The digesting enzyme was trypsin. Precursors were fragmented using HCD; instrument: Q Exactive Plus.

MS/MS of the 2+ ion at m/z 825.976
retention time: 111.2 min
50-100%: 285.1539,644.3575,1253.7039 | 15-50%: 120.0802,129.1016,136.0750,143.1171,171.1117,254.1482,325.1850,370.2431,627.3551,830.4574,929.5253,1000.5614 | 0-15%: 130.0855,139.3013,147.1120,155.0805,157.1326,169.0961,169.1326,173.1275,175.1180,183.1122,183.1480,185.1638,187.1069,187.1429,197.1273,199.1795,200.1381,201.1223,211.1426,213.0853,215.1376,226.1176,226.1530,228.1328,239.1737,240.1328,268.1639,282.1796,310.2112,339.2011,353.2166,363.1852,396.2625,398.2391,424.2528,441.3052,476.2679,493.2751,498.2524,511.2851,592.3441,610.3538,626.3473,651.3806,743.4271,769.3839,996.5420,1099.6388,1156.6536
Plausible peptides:
1) GINLPGVAVSVPALSEK (prob. 0.99)
PTMs: none
Chemical formula: C74H127N19O23
Bond coverage: 13 of 16
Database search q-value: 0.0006
Measured neutral mass: 1649.937 Da
Stretches of unproven order: G1-I2, P12-A13, S15-E16
Fragment assignments: 285.1539 [b3]; 644.3575 [y6]; 1253.7039 [y13]; 1000.5614 [y10]; 830.4574 [y8]; 171.1117 [b2]; 929.5253 [y9]; 325.1850 [int NLP]; 129.1016 [y1-H2O]; 143.1171 [a2]; 370.2431 [a4]; 254.1482 [int PGV]; 627.3551 [y13^2]; 200.1381 [int IN-CO]; 424.2528 [int PGVAV]; 398.2391 [b4]; 147.1120 [y1]; 743.4271 [y7]; 155.0805 [int PG]; 228.1328 [int IN]; 197.1273 [int VP]; 1156.6536 [y12]; 201.1223 [int LS]; 363.1852 [y3]; 169.1326 [int VP-CO]; 130.0855 [y1-NH3]; 268.1639 [int LPG]; 169.0961 [int PA]; 651.3806 [b7]; 511.2851 [int PGVAVS]; 173.1275 [int LS-CO]; 476.2679 [y4]; 183.1480 [int LP-CO]; 498.2524 [int PALSE]; 211.1426 [int LP]; 183.1122 [int LS-H2O]; 626.3473 [y6-H2O]; 1099.6388 [y11]; 187.1069 [int VS]; 282.1796 [int PAL]